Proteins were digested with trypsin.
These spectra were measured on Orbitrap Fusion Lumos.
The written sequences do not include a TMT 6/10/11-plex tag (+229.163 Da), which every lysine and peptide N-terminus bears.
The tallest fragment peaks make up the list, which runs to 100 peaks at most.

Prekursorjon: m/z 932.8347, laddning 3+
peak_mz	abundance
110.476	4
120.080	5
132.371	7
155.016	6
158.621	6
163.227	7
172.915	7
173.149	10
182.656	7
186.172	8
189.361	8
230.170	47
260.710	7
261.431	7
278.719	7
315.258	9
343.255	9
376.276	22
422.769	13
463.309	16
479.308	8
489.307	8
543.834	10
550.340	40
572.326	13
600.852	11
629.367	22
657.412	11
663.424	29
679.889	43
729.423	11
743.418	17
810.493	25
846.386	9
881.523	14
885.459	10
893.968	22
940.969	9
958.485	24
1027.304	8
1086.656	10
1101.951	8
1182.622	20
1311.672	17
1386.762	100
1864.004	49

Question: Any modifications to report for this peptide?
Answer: Modifications to report: none.

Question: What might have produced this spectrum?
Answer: QKELENGEVEGDEAFLSSK
Conf.: 99%

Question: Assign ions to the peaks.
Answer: b8 = 1386.762, tag ion = 230.170, y3 = 550.340, y4 = 663.424, y5 = 810.493, b13 2+ = 958.485, b7 2+ = 629.367, b12 2+ = 893.968, y1 = 376.276, y9 = 1182.622, y10 = 1311.672, b9 2+ = 743.418, y2 = 463.309, y6 = 881.523, b3 2+ = 422.769, b6 2+ = 600.852, b5 = 1086.656, b12-NH3 2+ = 885.459, b5 2+ = 543.834, b4 2+ = 479.308, imm(F) = 120.080

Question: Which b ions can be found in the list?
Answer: b3, b4, b5, b6, b7, b8, b9, b12 and b13.

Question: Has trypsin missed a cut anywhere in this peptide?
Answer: 1, located after K2.